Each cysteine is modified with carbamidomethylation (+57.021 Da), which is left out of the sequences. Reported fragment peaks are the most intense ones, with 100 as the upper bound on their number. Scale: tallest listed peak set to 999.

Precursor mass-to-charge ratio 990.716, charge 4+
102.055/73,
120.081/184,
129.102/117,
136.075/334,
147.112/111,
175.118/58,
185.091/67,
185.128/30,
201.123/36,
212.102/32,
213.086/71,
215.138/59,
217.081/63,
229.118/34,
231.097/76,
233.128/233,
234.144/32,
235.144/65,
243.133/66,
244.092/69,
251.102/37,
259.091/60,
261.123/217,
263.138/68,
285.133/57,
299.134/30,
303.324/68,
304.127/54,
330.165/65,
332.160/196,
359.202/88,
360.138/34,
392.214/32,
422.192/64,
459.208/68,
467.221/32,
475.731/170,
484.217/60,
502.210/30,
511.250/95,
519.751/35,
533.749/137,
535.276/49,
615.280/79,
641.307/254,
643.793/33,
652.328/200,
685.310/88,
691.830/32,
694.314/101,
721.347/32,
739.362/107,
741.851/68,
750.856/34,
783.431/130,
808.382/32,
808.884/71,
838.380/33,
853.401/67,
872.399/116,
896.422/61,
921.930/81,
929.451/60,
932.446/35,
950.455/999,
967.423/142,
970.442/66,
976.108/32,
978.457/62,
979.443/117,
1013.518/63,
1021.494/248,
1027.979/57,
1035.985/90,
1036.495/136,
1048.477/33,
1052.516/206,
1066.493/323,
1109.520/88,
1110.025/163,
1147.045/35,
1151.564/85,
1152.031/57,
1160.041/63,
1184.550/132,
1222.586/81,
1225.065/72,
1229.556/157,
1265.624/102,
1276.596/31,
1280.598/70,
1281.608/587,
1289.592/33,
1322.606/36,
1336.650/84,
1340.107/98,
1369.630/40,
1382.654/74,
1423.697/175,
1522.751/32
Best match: FHHISTDEVYGTLNEVDLFTEETPYAPNSPYSASK via the M+1 peak (very likely)
Formula: C178H256N42O61
Theoretical neutral mass: 3957.8221 Da
Share of listed intensity explained: 77%
Neutral mass: 3958.835 Da (M+1 peak)
Residues the ladder does not order: F1-H2, S5-D7, N14-E15, P30-Y31, S32-A33
Fragment assignments:
m/z 147.112: y1
m/z 234.144: y2
m/z 392.214: y4
m/z 652.328: y6
m/z 739.362: y7
m/z 853.401: y8
m/z 950.455: y9
m/z 475.731: y9^2
m/z 1021.494: y10
m/z 511.250: y10^2
m/z 1184.550: y11
m/z 1281.608: y12
m/z 641.307: y12^2
m/z 1382.654: y13
m/z 691.830: y13^2
m/z 285.133: b2
m/z 422.192: b3
m/z 535.276: b4
m/z 838.380: b7
m/z 967.423: b8
m/z 484.217: b8^2
m/z 1066.493: b9
m/z 533.749: b9^2
m/z 1229.556: b10
m/z 615.280: b10^2
m/z 643.793: b11^2
m/z 694.314: b12^2
m/z 750.856: b13^2
m/z 872.399: b15^2
m/z 921.930: b16^2
m/z 979.443: b17^2
m/z 1035.985: b18^2
m/z 1109.520: b19^2
m/z 1160.041: b20^2
m/z 129.102: y1-H2O
m/z 721.347: y7-H2O
m/z 932.446: y9-H2O
m/z 467.221: y9-NH3^2
m/z 1048.477: b9-H2O
m/z 685.310: b12-H2O^2
m/z 741.851: b13-H2O^2
m/z 970.442: b17-H2O^2
m/z 185.091: internal SP
m/z 201.123: internal IS
m/z 212.102: internal PN
m/z 213.086: internal TE-H2O
m/z 215.138: internal TL
m/z 217.081: internal TD
m/z 229.118: internal EV
m/z 231.097: internal TE
m/z 233.128: internal PY-CO
m/z 235.144: internal VY-CO
m/z 244.092: internal NE
m/z 251.102: internal YS
m/z 259.091: internal EE
m/z 261.123: internal PY
m/z 263.138: internal VY
m/z 299.134: internal PNS
m/z 332.160: internal PYA
m/z 360.138: internal TEE
m/z 102.055: E immonium
m/z 120.081: F immonium
m/z 136.075: Y immonium
m/z 1036.495: b18^2 isotope
m/z 1110.025: b19^2 isotope

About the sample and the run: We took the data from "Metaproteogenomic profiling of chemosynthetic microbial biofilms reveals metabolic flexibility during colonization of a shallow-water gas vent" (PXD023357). Sample details: organism: microbial mat metagenome (Epsilon- and Gammaproteobacteria); material: filamentous microbial biofilm; setting: shallow-water marine gas vent, about 3 m depth; extract: total protein, Laemmli buffer and urea, in-gel trypsin digest; method: label-free nanoLC-MS/MS, C18, Q Exactive HF, data-dependent acquisition. The digesting enzyme was trypsin.